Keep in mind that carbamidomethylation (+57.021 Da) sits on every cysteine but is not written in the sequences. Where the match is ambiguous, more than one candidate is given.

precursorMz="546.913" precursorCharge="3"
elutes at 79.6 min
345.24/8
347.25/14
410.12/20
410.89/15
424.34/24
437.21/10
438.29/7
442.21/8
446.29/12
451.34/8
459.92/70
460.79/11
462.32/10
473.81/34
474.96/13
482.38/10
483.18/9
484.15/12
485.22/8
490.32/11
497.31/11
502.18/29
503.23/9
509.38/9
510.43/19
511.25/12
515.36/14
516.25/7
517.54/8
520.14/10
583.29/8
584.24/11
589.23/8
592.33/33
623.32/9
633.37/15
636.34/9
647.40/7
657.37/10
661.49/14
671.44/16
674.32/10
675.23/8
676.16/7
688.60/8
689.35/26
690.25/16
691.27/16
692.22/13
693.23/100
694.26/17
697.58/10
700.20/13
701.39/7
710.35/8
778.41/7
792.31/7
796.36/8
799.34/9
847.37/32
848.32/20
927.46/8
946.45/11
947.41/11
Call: VFHVGCFVCSTCR[+10.0083], 99%
Share of listed intensity explained: 30%
Order taken from the database: V1-C6, C9-S10, C12-R13
Ions assigned: 693.23 -> y5, 473.81 -> b8++, 847.37 -> b7, 424.34 -> b7++, 848.32 -> b7 isotope, 694.26 -> y5 isotope, 700.20 -> b6, 446.29 -> y3, 946.45 -> b8, 345.24 -> y2, 792.31 -> y6, 701.39 -> b6 isotope

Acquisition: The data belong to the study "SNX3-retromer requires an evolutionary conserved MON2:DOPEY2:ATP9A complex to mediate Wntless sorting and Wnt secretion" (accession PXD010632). The sample was prepared from Homo sapiens. Conditions of this sample: strain: RPE-1; material: cell lysate; extract: GFP nanotrap immunoprecipitation; silac channels: GFP (light), GFP-SNX3 (medium), GFP-SNX12 (heavy). For digestion, trypsin was used. Fragmentation was carried out by CID, with LTQ Orbitrap Velos as the instrument. Fragment tolerance: 0.5 m/z.